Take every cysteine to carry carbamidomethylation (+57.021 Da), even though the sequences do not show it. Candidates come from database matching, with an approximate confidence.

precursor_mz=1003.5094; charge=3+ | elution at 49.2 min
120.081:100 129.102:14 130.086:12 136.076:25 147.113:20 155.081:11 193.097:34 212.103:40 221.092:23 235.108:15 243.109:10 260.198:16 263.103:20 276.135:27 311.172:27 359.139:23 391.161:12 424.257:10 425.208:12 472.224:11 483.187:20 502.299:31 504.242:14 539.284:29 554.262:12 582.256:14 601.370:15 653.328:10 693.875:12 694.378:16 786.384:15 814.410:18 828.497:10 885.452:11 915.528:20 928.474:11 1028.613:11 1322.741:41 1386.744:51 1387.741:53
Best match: GYFDVNPNVLDFQIPGGM[Oxidation]LSNLVNQLK
Match confidence: 0.90
Modifications: oxidation on M18 | Theoretical neutral mass: 3007.5113 Da | Mass error: -1.7 ppm | Bond coverage: 11 of 26 | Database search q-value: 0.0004 | Observed mass: 3007.506 Da | Stretches of unproven order: G1-Y2, F3-D4, N6-I14, P15-M18, N21-L22, N24-Q25
Peak assignments: 147.113 -> y1 +K, 260.198 -> y2 +L, 502.299 -> y4 +NQ, 601.370 -> y5 +V, 828.497 -> y7 +NL, 915.528 -> y8 +S, 1028.613 -> y9 +L, 1386.744 -> y13, 693.875 -> y13 2+, 221.092 -> b2 +GY, 483.187 -> b4 +FD, 582.256 -> b5 +V, 129.102 -> y1-H2O, 130.086 -> y1-NH3, 1322.741 -> y13-CH4SO, 193.097 -> a2, 554.262 -> a5, 155.081 -> int. PG, 212.103 -> int. NP, 235.108 -> int. FD-CO, 243.109 -> int. NQ, 263.103 -> int. FD, 276.135 -> int. FQ, 311.172 -> int. VNP, 359.139 -> int. PGGM[Oxidation], 391.161 -> int. DFQ, 424.257 -> int. PNVL, 472.224 -> int. PGGM[Oxidation]L, 539.284 -> int. PNVLD, 120.081 -> immonium F, 136.076 -> immonium Y, 694.378 -> y13 2+ isotope, 1387.741 -> y13 isotope

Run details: Protease: trypsin. Instrument and fragmentation method: Q Exactive HF, HCD.